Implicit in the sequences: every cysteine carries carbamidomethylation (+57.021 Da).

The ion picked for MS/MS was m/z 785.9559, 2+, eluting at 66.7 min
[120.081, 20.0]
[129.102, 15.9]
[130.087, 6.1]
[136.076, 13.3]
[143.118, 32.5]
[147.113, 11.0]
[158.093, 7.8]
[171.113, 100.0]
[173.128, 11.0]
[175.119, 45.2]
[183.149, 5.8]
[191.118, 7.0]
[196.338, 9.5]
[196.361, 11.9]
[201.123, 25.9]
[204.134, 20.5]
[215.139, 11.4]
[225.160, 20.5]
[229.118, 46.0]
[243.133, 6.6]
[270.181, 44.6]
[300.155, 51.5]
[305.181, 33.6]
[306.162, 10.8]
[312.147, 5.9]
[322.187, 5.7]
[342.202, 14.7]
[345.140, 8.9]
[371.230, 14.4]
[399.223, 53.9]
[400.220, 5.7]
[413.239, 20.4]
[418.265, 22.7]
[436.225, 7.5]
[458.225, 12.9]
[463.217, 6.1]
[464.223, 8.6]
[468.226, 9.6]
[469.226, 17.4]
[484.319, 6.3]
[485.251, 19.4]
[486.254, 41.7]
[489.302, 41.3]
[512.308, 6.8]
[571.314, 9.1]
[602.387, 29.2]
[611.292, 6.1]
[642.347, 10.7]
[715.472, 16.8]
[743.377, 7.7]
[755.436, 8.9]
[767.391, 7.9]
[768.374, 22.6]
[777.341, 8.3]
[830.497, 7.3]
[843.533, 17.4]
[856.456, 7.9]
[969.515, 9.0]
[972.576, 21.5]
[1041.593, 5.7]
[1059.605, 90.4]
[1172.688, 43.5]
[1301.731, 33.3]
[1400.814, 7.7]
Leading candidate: VAVEISEQIIALTGK
Chance of being right: 99%
Mods: none
Matched intensity: 69%
Cleavages seen: 13 of 14
Measured neutral mass: 1569.897 Da
Labelled peaks:
y1-H2O 129.102
y1-NH3 130.087
a2 143.118
y1 147.113
b2 171.113
int. IS-CO 173.128
int. IS 201.123
y2 204.134
int. LT 215.139
int. VE 229.118
int. EI 243.133
b3 270.181
int. AVE 300.155
y3 305.181
int. VEI 342.202
int. SEQ 345.140
a4 371.230
b4 399.223
int. AVEI 413.239
y4 418.265
int. ISEQ 458.225
y5 489.302
b5 512.308
y6 602.387
y7 715.472
y8 843.533
y9 972.576
y10-H2O 1041.593
y10 1059.605
y11 1172.688
y12 1301.731

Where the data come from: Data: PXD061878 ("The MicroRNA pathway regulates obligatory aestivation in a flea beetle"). Species sampled: Psylliodes chrysocephalus. Sample details: material: whole body, adult females (pool of 4). Digestion enzyme: trypsin. Setup: Q Exactive, HCD.